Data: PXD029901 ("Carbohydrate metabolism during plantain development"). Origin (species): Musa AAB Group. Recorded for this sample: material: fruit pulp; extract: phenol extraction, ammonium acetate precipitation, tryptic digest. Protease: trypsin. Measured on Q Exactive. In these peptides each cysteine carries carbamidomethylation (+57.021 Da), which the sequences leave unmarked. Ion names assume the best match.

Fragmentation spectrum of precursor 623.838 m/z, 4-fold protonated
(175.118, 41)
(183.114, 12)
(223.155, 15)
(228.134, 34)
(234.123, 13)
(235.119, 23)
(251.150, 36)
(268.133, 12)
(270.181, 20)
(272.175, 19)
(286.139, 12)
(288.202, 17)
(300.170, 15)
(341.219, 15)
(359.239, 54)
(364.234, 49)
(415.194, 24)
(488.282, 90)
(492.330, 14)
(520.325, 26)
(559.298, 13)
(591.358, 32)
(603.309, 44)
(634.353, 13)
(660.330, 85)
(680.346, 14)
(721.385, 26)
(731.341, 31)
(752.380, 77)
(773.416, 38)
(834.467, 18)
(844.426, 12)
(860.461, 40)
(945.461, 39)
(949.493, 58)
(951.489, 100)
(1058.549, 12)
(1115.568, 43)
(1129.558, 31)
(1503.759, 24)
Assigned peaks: 951.489 y19++; 488.282 y4+; 660.330 y6+; 752.380 y15++; 359.239 y3+; 364.234 int LLH; 603.309 y5+; 1115.568 y11+; 175.118 y1+; 860.461 b18++; 945.461 y9+; 773.416 y7+; 251.150 int LH; 228.134 b3+; 591.358 b6+; 1503.759 y15+; 235.119 int HP; 270.181 int GVL; 288.202 y2+; 223.155 int LH-CO; 341.219 b4+; 680.346 y20+++; 559.298 int PGPHGI; 286.139 int PTS; 1058.549 y10+
Possible identities:
1) AGVLLHPTSLPGPHGIGDLGDEAIR, near certain
Modified residues: none
Elemental formula: C110H178N32O34
Theoretical neutral mass: 2491.3183 Da
Explained intensity: 75%
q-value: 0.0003
From protein: 4-alpha-glucanotransferase (GSMUA_78630.1, A0A804I688)
Residues: 91-115
Observed mass: 2491.323 Da
Order taken from the database: A1-V3, P7-L10, P11-H14, G17-D18